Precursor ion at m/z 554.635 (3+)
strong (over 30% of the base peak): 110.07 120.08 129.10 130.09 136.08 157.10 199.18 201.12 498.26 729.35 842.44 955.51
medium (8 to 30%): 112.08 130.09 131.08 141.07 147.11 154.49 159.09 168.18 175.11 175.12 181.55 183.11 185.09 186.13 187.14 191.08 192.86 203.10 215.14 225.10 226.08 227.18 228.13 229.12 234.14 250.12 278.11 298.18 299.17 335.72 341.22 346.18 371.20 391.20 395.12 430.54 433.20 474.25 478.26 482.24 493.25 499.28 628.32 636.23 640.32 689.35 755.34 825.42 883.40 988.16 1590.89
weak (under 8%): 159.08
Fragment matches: 110.07 imm H | 129.10 y_1-H2O | 130.09 y_1-NH3 | 136.08 imm Y | 147.11 y_1 | 175.11 a_2 | 185.09 b_2-H2O | 187.14 int. TL-CO | 199.18 int. LL-CO | 203.10 b_2 | 215.14 int. TL | 225.10 int. HS | 227.18 int. LL | 228.13 int. LN | 234.14 y_2 | 250.12 int. NY-CO | 278.11 int. NY | 298.18 b_3-H2O | 341.22 int. LLN | 371.20 y_3 | 391.20 int. LNY | 478.26 y_8^2 | 482.24 y_4-NH3 | 689.35 b_6-NH3 | 729.35 y_6 | 842.44 y_7 | 955.51 y_8
Candidate: TTLLNYILTEQHSK via the M+1 peak
Reliability: 90%
Modifications: none; Calculated monoisotopic mass: 1659.8832 Da; Cleavages seen: 7 of 13

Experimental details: Organism of origin: Homo sapiens. The digesting enzyme was trypsin. The experiment used HCD for fragmentation.